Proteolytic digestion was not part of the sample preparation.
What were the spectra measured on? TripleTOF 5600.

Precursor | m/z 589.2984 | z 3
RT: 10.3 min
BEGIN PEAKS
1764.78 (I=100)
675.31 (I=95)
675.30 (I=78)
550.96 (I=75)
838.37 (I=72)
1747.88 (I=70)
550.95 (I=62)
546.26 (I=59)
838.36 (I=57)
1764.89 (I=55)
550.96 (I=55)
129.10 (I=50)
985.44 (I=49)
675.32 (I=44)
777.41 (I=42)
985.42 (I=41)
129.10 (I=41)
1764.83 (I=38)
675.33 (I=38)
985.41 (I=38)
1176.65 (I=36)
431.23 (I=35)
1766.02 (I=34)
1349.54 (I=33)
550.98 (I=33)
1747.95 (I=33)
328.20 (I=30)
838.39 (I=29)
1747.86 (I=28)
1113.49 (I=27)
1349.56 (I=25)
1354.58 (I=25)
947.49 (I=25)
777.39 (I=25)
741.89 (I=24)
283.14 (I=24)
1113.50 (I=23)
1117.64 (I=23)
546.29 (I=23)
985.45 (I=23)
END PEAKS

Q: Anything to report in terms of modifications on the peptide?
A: No, none to report.

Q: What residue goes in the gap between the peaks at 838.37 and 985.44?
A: Peak-to-peak difference 147.07; matches phenylalanine (F), residue mass 147.07.

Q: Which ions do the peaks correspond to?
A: 431.23 = y3 +RQQ, 546.26 = y4 +D, 675.31 = y5 +E, 838.37 = y6 +Y, 985.44 = y7 +F, 1113.49 = y8 +Q, 741.89 = y11²⁺ +KKL, 777.41 = y12²⁺ +A, 550.96 = y13³⁺ +P, 546.29 = b9²⁺

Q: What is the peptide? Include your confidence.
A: DPAKKLQFYEDRQQ
Confidence: confident